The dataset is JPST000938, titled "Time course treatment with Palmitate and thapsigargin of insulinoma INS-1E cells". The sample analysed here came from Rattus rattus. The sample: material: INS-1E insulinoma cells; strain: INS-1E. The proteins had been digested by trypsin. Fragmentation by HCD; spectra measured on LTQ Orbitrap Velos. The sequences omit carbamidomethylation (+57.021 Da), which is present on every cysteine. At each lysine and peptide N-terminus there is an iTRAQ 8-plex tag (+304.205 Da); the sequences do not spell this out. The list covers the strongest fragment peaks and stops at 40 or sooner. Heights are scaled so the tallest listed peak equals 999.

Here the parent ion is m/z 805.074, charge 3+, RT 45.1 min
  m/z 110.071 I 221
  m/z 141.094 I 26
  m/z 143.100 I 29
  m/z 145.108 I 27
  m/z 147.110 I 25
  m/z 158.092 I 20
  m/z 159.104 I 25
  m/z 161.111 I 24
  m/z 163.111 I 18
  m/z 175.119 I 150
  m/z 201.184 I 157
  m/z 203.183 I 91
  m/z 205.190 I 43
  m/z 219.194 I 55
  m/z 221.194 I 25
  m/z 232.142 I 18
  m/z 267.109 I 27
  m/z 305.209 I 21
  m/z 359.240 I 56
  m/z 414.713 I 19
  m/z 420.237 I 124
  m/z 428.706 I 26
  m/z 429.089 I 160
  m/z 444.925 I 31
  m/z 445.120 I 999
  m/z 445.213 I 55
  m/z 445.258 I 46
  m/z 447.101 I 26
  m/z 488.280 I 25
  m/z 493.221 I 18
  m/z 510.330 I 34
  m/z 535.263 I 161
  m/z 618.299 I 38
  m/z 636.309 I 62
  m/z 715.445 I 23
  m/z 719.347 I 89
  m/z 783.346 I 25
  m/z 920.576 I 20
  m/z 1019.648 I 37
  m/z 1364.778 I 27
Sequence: DDTM[Oxidation]HETEDVKEAIR
ID confidence: confident
Close rivals: none
Modified residues: oxidation on M4
Molecular formula: C86[13C]14H165N27[15N]2O37S
Backbone bonds with an ion: 10 of 14
Neutral mass: 2412.200 Da
What each peak is: 110.071 -> immonium H, 158.092 -> y_1-NH3, 175.119 -> y_1, 305.209 -> intact tag, 359.240 -> y_3, 420.237 -> b_1, 488.280 -> y_4, 510.330 -> y_6++, 535.263 -> b_2, 618.299 -> b_3-H2O, 636.309 -> b_3, 719.347 -> b_4-CH4SO, 783.346 -> b_4, 920.576 -> y_5, 1019.648 -> y_6, 1364.778 -> y_9